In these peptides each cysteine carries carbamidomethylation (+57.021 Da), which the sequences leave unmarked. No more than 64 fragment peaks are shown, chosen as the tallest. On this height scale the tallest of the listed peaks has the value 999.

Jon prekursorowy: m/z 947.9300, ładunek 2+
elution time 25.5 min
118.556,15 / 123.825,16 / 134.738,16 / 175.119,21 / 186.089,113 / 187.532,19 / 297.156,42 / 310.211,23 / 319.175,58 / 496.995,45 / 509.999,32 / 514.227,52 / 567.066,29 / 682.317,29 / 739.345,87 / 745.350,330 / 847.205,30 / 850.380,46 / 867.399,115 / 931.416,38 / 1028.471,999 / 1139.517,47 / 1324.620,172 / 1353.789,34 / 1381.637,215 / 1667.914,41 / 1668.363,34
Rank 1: GQAQEGPAQPGEPEAEGSR
Posterior probability: 90%
Competing matches: none close
PTMs: none
Elemental formula: C76H119N25O32
Theoretical neutral mass: 1893.8453 Da
Precursor mass error: +0.1 ppm
Intensity explained: 86%
Cleavages seen: 9 of 18
Protein: Ras and Rab interactor 1 (RIN1, Q13671)
Order taken from the database: G1-Q2, A3-E5, P7-A8, G11-E12, P13-E16, G17-S18
What each peak is:
- 175.12: y1
- 186.09: b2
- 297.16: PAQ internal
- 319.18: y3
- 514.23: b5
- 682.32: y14-H2O++
- 739.35: b8
- 745.35: y7
- 850.38: b9-NH3
- 867.40: b9
- 931.42: y9
- 1028.47: y10
- 1324.62: y13
- 1381.64: y14

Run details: The sample originates from Homo sapiens. Precursor fragmentation: HCD.